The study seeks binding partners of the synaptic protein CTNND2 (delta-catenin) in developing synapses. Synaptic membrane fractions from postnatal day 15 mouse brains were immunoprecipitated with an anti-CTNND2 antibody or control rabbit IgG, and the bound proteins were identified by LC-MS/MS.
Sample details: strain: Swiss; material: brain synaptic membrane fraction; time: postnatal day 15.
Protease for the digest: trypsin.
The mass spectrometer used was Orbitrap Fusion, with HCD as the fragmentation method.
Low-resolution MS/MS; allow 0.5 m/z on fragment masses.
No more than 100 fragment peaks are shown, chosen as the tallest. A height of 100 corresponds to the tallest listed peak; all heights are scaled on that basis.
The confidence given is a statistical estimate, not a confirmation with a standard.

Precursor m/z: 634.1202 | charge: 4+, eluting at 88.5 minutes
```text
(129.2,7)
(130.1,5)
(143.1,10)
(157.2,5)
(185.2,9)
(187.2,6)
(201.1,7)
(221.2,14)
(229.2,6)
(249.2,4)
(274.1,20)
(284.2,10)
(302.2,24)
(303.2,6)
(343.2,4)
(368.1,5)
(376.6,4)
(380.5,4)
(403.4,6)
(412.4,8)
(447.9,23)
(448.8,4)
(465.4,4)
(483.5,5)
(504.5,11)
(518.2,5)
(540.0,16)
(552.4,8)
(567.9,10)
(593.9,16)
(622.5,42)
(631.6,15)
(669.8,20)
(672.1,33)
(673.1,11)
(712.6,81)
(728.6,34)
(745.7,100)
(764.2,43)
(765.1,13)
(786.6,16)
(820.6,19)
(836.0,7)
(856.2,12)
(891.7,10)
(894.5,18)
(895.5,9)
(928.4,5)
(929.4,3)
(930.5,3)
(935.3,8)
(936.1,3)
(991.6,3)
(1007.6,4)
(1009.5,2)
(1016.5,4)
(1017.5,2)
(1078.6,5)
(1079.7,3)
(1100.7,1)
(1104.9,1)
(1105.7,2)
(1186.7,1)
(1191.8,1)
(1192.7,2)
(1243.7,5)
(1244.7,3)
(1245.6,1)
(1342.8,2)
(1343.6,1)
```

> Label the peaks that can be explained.
465.4: y7^2, 1016.5: y8, 1186.7: y10, 593.9: y10^2, 1243.7: y11, 622.5: y11^2, 1342.8: y12, 672.1: y12^2, 728.6: y13^2, 764.2: y14^2, 820.6: y15^2, 856.2: y16^2, 891.7: y17^2, 935.3: y18^2, 991.6: y19^2, 552.4: b5, 412.4: b8^2, 894.5: b9, 447.9: b9^2, 1007.6: b10, 504.5: b10^2, 1078.6: b11, 540.0: b11^2, 1191.8: b12, 129.2: y1-18, 895.5: b9+i, 1017.5: y8+i, 1079.7: b11+i, 1244.7: y11+i, 1343.6: y12+i

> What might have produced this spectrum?
GRLPQLSAAIALVGGISQQLQERK
Reliability: almost certain, 99%

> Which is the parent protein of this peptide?
Tripartite motif-containing protein 3 (Trim3, Q9R1R2), residues 171 to 194.

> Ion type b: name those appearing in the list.
b5, b8, b9, b10, b11 and b12.

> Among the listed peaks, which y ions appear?
y7, y8, y10, y11, y12, y13, y14, y15, y16, y17, y18 and y19.